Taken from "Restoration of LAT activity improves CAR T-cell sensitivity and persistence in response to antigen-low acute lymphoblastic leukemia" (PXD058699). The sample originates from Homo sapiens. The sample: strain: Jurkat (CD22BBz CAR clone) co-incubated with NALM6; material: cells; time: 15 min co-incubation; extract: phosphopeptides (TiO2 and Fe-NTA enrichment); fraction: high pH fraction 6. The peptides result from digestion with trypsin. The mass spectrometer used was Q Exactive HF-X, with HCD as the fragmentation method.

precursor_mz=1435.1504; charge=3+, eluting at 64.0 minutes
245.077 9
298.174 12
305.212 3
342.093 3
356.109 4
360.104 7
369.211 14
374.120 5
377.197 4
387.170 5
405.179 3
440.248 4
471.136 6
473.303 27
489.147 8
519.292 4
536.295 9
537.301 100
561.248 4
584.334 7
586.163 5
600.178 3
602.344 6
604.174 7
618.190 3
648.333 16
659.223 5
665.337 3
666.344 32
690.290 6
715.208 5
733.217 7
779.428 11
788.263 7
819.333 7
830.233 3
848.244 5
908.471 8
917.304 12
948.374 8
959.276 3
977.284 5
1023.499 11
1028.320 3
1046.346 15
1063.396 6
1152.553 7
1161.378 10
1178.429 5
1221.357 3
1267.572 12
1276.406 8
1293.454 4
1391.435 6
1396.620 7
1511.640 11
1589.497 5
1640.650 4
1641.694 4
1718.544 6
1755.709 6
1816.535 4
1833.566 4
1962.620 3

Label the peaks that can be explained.
y2 +M(+15.99)K(+4.03) = 298.174, y3 +A = 369.211, y4 +A = 440.248, y5 +P = 537.301, y6 +E = 666.344, y7 +I = 779.428, y8 +E = 908.471, y9 +D = 1023.499, y11 +DE = 1267.572, y12 +E = 1396.620, y13 +D = 1511.640, y15 +DE = 1755.709, b3 +K(+4.03)ED = 377.197, b5 +S(+79.97)D = 659.223, b6 +E = 788.263, b7 +E = 917.304, b8 +E = 1046.346, b9 +D = 1161.378, b10 +D = 1276.406, b11 +D = 1391.435, y3-CH4SO = 305.212, y5-CH4SO = 473.303, y6-CH4SO = 602.344, y6-H2O = 648.333, b5-H3PO4 = 561.248, b6-H3PO4 = 690.290, b7-H3PO4 = 819.333, b8-H3PO4 = 948.374, b9-H3PO4 = 1063.396, b10-H3PO4 = 1178.429, b11-H3PO4 = 1293.454, b13-H3PO4 = 1589.497, b14-H3PO4 = 1718.544, b15-H3PO4 = 1833.566, b16-H3PO4 = 1962.620, int(ED) = 245.077, int(EDD-H2O) = 342.093, int(DEE-H2O) = 356.109, int(EDD) = 360.104, int(DEE) = 374.120, int(PAAM(+15.99)) = 387.170, int(EEDD) = 489.147

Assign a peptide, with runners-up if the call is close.
K(+4.03)EDS(+79.97)DEEEDDDS(+79.97)EEDEEDDEDEDEDEDEIEPAAM(+15.99)K(+4.03) - 99%

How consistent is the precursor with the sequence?
m/z calculated: 1435.1451. Resulting error: +3.7 ppm.

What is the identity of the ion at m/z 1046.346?
The peak at m/z 1046.346 belongs to b8, i.e. the first 8 residues (KEDSDEEE), charge 1+.

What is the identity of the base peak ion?
It is y5 at m/z 537.301: the last 5 residues (PAAMK), charge 1+.

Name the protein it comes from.
Nucleolin (NCL, P19338), residues 142 to 176.